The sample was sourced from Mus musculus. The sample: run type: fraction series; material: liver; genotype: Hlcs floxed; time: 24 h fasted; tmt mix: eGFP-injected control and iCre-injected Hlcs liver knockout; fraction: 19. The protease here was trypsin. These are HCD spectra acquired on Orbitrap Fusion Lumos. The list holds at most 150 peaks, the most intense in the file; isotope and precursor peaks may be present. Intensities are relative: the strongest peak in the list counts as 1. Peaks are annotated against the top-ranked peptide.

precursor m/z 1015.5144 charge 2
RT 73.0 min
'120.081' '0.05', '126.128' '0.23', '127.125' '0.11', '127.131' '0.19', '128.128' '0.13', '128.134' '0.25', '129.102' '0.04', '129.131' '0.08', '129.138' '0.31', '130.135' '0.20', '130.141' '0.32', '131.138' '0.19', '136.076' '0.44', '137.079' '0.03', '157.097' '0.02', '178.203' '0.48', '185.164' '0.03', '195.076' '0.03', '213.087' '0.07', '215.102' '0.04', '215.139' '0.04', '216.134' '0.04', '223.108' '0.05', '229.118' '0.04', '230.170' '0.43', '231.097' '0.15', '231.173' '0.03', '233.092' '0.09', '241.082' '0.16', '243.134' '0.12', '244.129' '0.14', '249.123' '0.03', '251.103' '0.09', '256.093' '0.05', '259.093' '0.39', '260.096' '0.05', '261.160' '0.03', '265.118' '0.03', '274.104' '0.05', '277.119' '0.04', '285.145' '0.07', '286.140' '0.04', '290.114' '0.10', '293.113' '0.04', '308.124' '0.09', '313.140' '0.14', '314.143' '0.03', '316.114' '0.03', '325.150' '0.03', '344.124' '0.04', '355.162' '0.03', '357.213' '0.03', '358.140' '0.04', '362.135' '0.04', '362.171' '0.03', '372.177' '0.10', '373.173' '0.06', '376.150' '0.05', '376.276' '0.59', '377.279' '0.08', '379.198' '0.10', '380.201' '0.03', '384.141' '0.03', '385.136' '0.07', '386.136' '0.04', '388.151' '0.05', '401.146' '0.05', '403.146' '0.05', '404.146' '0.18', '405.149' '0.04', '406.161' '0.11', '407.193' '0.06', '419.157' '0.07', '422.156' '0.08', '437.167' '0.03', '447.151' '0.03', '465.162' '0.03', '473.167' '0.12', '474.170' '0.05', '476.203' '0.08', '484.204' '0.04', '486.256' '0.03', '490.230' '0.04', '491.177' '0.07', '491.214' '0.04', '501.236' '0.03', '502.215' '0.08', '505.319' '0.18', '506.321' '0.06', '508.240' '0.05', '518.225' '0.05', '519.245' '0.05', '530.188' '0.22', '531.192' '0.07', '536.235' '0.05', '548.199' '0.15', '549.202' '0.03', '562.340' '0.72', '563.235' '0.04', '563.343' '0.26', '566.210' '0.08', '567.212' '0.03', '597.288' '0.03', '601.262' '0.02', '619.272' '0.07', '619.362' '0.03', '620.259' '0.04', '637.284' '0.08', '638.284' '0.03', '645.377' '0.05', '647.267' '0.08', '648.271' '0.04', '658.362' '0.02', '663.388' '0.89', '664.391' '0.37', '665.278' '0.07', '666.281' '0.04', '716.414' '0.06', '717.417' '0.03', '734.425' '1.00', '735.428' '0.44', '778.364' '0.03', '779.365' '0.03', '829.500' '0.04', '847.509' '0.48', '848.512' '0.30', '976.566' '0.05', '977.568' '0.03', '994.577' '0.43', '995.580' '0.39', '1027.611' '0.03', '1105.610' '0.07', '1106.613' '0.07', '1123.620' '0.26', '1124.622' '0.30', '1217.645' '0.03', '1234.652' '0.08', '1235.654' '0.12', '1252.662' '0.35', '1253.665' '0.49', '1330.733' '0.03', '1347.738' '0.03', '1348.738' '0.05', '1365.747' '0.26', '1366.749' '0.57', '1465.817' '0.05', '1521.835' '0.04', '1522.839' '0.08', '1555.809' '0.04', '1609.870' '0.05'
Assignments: [(376.276, "y1 +K[+229.1629]"), (505.319, "y2 +E"), (562.340, "y3 +G"), (663.388, "y4 +T"), (734.425, "y5 +A"), (847.509, "y6 +L"), (994.577, "y7 +F"), (1123.620, "y8 +E"), (1252.662, "y9 +E"), (1365.747, "y10 +I"), (1521.835, "y12 +GV"), (259.093, "b2 +EE"), (422.156, "b3 +Y"), (566.210, "b5 +SG"), (665.278, "b6 +V"), (778.364, "b7 +I"), (645.377, "y4-H2O"), (716.414, "y5-H2O"), (829.500, "y6-H2O"), (976.566, "y7-H2O"), (1105.610, "y8-H2O"), (1234.652, "y9-H2O"), (1347.738, "y10-H2O"), (241.082, "b2-H2O"), (404.146, "b3-H2O"), (491.177, "b4-H2O"), (548.199, "b5-H2O"), (647.267, "b6-H2O"), (231.097, "a2"), (637.284, "a6"), (129.102, "int GV-CO"), (157.097, "int GV"), (215.139, "int IE-CO"), (223.108, "int YS-CO"), (233.092, "int YS-H2O"), (243.134, "int IE"), (244.129, "int SGV"), (249.123, "int EF-CO"), (251.103, "int YS"), (261.160, "int FL"), (265.118, "int EY-CO"), (277.119, "int EF"), (290.114, "int YSG-H2O"), (293.113, "int EY"), (308.124, "int YSG"), (357.213, "int SGVI"), (372.177, "int IEE"), (388.151, "int EEF-H2O"), (406.161, "int EEF"), (407.193, "int YSGV"), (437.167, "int EYSG"), (519.245, "int IEEF"), (120.081, "imm F"), (136.076, "imm Y"), (230.170, "whole tag"), (126.128, "tag reporter"), (127.125, "tag reporter"), (127.131, "tag reporter"), (128.128, "tag reporter"), (128.134, "tag reporter"), (129.131, "tag reporter"), (129.138, "tag reporter"), (130.135, "tag reporter"), (130.141, "tag reporter"), (131.138, "tag reporter"), (137.079, "imm Y M+1"), (231.173, "whole tag M+1"), (260.096, "b2 M+1"), (377.279, "y1 M+1"), (405.149, "b3-H2O M+1"), (506.321, "y2 M+1"), (549.202, "b5-H2O M+1"), (563.343, "y3 M+1"), (567.212, "b5 M+1"), (638.284, "a6 M+1"), (648.271, "b6-H2O M+1"), (664.391, "y4 M+1"), (666.281, "b6 M+1"), (717.417, "y5-H2O M+1"), (735.428, "y5 M+1"), (779.365, "b7 M+1"), (848.512, "y6 M+1"), (977.568, "y7-H2O M+1"), (995.580, "y7 M+1"), (1106.613, "y8-H2O M+1"), (1124.622, "y8 M+1"), (1235.654, "y9-H2O M+1"), (1253.665, "y9 M+1")]
Peptide candidates:
* EEYSGVIEEFLATGEK[+229.1629]: 0.99
PTMs: a TMT 6/10/11-plex tag on K16 | Monoisotopic mass: 2029.0095 Da | Bond coverage: 14 of 15 | Source protein: Aminopeptidase B (Rnpep, Q8VCT3) | Species: Mus musculus | Measured neutral mass: 2029.014 Da